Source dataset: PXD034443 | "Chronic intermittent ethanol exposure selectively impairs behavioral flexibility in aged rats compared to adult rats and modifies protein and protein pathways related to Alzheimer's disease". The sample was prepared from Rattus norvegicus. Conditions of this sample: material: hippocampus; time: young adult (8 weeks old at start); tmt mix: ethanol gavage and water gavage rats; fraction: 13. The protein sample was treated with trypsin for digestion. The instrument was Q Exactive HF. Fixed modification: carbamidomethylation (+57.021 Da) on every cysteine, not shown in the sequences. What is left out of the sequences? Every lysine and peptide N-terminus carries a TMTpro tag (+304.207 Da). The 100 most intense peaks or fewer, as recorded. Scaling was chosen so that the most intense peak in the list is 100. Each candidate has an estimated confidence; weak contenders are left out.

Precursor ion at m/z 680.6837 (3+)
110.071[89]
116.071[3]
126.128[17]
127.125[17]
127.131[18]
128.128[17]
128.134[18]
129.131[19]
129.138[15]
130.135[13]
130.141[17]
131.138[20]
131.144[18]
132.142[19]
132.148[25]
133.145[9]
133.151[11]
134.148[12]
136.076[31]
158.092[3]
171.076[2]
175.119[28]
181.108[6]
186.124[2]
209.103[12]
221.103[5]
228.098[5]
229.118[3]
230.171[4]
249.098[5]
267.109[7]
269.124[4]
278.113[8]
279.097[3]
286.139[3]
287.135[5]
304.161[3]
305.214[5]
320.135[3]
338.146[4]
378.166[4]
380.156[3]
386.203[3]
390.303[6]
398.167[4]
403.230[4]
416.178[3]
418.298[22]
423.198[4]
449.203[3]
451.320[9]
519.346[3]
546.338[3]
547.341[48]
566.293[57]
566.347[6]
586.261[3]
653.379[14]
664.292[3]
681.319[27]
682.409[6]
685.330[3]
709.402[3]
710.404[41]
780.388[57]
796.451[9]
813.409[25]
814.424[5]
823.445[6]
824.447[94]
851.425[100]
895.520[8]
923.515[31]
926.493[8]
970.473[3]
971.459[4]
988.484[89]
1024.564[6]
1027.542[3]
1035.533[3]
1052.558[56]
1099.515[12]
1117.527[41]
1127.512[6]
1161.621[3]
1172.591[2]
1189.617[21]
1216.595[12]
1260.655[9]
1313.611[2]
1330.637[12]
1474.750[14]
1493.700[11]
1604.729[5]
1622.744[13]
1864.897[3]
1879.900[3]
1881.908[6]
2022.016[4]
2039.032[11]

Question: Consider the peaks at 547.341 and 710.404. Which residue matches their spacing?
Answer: Observed difference: 163.063. Matching residue: tyrosine (Y). Residue mass: 163.063.

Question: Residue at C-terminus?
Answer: Arginine, i.e. R.

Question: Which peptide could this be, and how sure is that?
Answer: IEYNVEHAVDYVER
Assignment confidence: 0.99

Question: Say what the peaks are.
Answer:
  851.425 y7+
  824.447 b4+
  988.484 y8+
  110.071 imm. H
  780.388 y6+
  566.293 y4+
  1052.558 b6+
  547.341 b2+
  710.404 b3+
  1117.527 y9+
  923.515 b5+
  136.076 imm. Y
  175.119 y1+
  132.148 reporter ion
  418.298 b1+
  1189.617 b7+
  131.138 reporter ion
  132.142 reporter ion
  129.131 reporter ion
  128.134 reporter ion
  127.131 reporter ion
  131.144 reporter ion
  127.125 reporter ion
  130.141 reporter ion
  128.128 reporter ion
  126.128 reporter ion
  129.138 reporter ion
  1474.750 b10+
  130.135 reporter ion
  1622.744 y13+
  134.148 reporter ion
  1099.515 y9-H2O+
  209.103 internal HA
  1330.637 y11+
  1216.595 y10+
  133.151 reporter ion
  1493.700 y12+
  1260.655 b8+
  133.145 reporter ion
  796.451 a4+
  895.520 a5+
  278.113 internal YN
  267.109 internal EH
  181.108 internal HA-CO
  390.303 a1+
  682.409 a3+
  1024.564 a6+
  249.098 internal EH-H2O
  287.135 y2-NH3+
  305.214 tag ion
  1604.729 y13-H2O+
  378.166 internal VDY
  423.198 internal HAVD
  403.230 y3+
  971.459 y8-NH3+
  338.146 internal EHA
  304.161 y2+
  1161.621 a7+
  1035.533 b6-NH3+
  286.139 internal AVD
  970.473 y8-H2O+
  386.203 y3-NH3+
  158.092 y1-NH3+
  449.203 internal AVDY
  229.118 internal VE
  519.346 a2+
  320.135 internal EHA-H2O
  279.097 internal DY
  664.292 y5-NH3+
  1313.611 y11-NH3+
  1172.591 b7-NH3+

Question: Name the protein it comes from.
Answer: Syntaxin-1A (Stx1a, P32851), residues 233 to 246.

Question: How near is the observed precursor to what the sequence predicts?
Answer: The calculated m/z comes out at 680.6834, for an error of +0.4 ppm.

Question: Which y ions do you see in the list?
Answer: y1, y2, y3, y4, y6, y7, y8, y9, y10, y11, y12 and y13.

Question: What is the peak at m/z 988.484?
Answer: m/z 988.484 represents y8+, namely the last 8 residues (HAVDYVER), charge 1+.